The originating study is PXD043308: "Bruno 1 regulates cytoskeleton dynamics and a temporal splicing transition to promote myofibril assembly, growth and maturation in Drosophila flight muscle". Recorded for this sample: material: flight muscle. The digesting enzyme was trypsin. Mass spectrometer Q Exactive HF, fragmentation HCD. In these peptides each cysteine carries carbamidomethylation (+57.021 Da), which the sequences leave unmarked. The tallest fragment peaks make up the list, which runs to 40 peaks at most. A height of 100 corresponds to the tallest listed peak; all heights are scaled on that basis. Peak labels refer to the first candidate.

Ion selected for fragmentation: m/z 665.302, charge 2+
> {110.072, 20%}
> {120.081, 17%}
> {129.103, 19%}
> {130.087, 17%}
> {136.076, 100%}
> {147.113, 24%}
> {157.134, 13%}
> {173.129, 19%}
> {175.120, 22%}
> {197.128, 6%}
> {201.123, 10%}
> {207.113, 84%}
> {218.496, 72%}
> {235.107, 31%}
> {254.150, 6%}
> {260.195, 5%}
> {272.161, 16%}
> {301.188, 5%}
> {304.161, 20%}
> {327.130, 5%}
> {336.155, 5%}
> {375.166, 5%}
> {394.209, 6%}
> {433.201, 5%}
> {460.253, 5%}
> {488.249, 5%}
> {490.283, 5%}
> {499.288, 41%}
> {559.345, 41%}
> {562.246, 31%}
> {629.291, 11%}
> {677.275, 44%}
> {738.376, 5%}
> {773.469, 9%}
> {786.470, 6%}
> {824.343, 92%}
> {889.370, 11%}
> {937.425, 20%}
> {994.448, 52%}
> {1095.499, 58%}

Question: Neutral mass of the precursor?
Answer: 1328.589 Da, found by subtracting 1.00728 from the m/z and multiplying the difference by 2.

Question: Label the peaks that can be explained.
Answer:
  120.08 imm. F
  136.08 imm. Y
  175.12 y(1)
  207.11 a(2)
  235.11 b(2)
  254.15 TGL-H2O internal
  272.16 TGL internal
  304.16 y(2)
  336.16 b(3)
  375.17 b(4)-H2O
  433.20 y(3)
  488.25 b(5)-H2O
  562.25 y(4)
  677.28 y(5)
  824.34 y(6)
  937.43 y(7)
  994.45 y(8)
  1095.50 y(9)

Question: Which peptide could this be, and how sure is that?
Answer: AYTGLFDEEER
Reliability: 0.99

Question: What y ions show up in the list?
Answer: y1, y2, y3, y4, y5, y6, y7, y8 and y9.

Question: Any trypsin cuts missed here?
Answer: None present.